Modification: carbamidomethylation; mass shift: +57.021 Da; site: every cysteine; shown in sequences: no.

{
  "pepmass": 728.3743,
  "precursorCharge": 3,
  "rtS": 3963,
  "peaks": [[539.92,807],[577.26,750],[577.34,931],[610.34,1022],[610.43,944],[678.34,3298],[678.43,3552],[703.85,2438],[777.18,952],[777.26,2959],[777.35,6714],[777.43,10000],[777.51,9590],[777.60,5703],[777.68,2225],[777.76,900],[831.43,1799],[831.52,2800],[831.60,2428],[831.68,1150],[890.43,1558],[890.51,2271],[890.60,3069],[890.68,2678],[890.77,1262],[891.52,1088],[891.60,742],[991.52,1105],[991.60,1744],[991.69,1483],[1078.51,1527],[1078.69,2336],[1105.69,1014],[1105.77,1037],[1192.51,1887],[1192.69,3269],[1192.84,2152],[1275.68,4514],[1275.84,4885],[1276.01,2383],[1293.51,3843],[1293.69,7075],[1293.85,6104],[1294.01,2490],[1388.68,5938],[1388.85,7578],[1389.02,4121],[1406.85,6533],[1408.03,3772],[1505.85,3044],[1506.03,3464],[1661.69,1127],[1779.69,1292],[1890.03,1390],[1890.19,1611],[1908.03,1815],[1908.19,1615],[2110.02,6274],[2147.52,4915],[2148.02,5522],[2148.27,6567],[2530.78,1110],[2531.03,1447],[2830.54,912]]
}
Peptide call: GIAHIHSTFNNTIVTVSDEK
Estimated probability: 90%
Formula: C95H151N27O32
Error: -0.4 ppm
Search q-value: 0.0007
Protein: Small ribosomal subunit protein uS11 (rpsK, Q6MSP8)
Position in protein: 19-38
Interpreted peaks: 539.92 is b10 2+, 577.34 is y5, 610.34 is y11 2+, 678.43 is y6, 703.85 is b13 2+ or y19-H2O 3+, 777.43 is y7, 890.60 is y8, 991.60 is y9, 1078.69 is b10, 1105.77 is y10, 1192.69 is b11, 1275.68 is b12-H2O, 1293.69 is b12, 1406.85 is b13, 1408.03 is b13 isotope, 1506.03 is b14, 1890.19 is b18-H2O, 1908.03 is b18

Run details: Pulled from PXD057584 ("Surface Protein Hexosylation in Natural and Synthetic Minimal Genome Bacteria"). The study's record names Mycoplasmoides genitalium G37 and Mycoplasma mycoides subsp. capri str. GM12. Stationary-phase cells grown in SP4 with maltose, PBS-washed, osmotically lysed, membranes pelleted at 36,000 x g; Rapigest, reduction/alkylation, trypsin/Lys-C digest, C18 cleanup; nanoLC C18 on Orbitrap Velos Pro, top-18 CID DDA. Experimental condition: strain: JCVI-Syn3A; material: membrane-enriched cell fraction; genotype: synthetic minimal genome; medium: SP4 medium with 3 mg/mL maltose; time: stationary phase; extract: trypsin/Lys-C digest, C18 cleanup. Digestion protease: trypsin. The mass spectrometer used for acquisition was LTQ Orbitrap Velos Pro. Expect fragment mass errors of up to 0.5 m/z.